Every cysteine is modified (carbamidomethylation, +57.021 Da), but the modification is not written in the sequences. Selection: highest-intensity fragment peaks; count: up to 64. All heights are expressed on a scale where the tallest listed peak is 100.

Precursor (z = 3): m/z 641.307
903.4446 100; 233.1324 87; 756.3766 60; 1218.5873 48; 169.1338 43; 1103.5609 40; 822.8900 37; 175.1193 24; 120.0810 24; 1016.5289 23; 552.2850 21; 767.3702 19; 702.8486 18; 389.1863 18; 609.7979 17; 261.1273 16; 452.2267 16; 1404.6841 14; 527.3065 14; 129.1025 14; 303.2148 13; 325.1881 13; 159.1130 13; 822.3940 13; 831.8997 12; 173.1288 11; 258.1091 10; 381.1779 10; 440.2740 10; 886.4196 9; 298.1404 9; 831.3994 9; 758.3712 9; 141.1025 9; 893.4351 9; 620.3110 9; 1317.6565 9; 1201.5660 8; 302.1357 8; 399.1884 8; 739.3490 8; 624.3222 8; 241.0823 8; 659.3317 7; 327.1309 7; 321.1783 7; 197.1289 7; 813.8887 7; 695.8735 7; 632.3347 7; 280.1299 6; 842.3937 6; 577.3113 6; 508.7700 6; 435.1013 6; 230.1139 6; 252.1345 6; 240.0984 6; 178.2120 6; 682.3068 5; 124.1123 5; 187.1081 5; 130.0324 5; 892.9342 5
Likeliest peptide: M[Oxidation]LQESVDSLFDNSHKR
Est. probability: 0.99
Runners-up: n/a
PTMs: oxidation on M1; Intensity explained: 79%; Bond coverage: 14 of 15; Measured neutral mass: 1920.899 Da; Order not shown by the fragments: M1-L2
Fragment assignments:
y1	175.1193
y2	303.2148
y3	440.2740
y4	527.3065
y5^2+	321.1783
y6	756.3766
y7	903.4446
y7^2+	452.2267
y8	1016.5289
y8^2+	508.7700
y9	1103.5609
y9^2+	552.2850
y10	1218.5873
y10^2+	609.7979
y11	1317.6565
y11^2+	659.3317
y12	1404.6841
y12^2+	702.8486
y13^2+	767.3702
y14^2+	831.3994
b2	261.1273
b3	389.1863
y5-NH3	624.3222
y6-NH3	739.3490
y7-NH3	886.4196
y10-NH3	1201.5660
y13-H2O^2+	758.3712
y14-H2O^2+	822.3940
y14-NH3^2+	822.8900
b2-CH4SO	197.1289
b3-CH4SO	325.1881
b8-CH4SO	842.3937
a2	233.1324
int. SV-CO	159.1130
int. SV	187.1081
int. QE-CO	230.1139
int. QE-H2O	240.0984
int. QE	258.1091
int. SVD	302.1357
imm. F	120.0810
y14^2+ isotope	831.8997

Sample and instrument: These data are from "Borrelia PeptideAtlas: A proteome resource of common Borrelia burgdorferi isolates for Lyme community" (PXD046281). Material from Borreliella burgdorferi was analysed. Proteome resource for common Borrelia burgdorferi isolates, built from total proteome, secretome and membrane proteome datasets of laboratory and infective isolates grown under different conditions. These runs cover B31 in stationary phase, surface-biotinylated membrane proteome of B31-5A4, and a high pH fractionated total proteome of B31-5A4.